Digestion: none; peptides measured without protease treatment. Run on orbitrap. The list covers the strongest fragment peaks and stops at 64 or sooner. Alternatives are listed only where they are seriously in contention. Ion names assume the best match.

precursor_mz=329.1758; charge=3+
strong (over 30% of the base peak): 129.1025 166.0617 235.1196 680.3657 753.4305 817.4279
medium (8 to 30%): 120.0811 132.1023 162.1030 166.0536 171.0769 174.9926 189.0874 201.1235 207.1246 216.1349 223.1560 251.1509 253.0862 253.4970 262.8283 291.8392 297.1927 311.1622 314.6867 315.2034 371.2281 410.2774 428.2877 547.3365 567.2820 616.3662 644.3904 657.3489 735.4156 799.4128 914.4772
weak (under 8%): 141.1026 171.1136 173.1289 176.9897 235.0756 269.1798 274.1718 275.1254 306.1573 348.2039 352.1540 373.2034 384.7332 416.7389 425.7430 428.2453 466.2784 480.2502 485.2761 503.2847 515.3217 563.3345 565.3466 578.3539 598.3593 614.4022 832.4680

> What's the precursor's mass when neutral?
Neutral mass: 984.506 Da; formula: (m/z − 1.00728) × 3.

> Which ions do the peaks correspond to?
a2 at 141.1026; y1 at 166.0536; y2-CH4SO at 189.0874; y2-H2O at 235.0756; y2 at 253.0862; SKV-H2O internal at 297.1927; b3 at 306.1573; SKV internal at 315.2034; PHL internal at 348.2039; y3 at 352.1540; LSKV internal at 428.2877; HLSK internal at 466.2784; y4 at 480.2502; y5-CH4SO at 503.2847; PHLSK internal at 563.3345; y5 at 567.2820; y6-CH4SO at 616.3662; y6 at 680.3657; y7-CH4SO at 753.4305; y7-H2O at 799.4128; y7 at 817.4279; y8 at 914.4772

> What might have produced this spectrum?
1) APHLSKVSM[+15.9949], probability 99%

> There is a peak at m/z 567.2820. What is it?
For m/z 567.2820, the assignment is y5: the last 5 residues (SKVSM), charge 1+.

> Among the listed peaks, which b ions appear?
b3.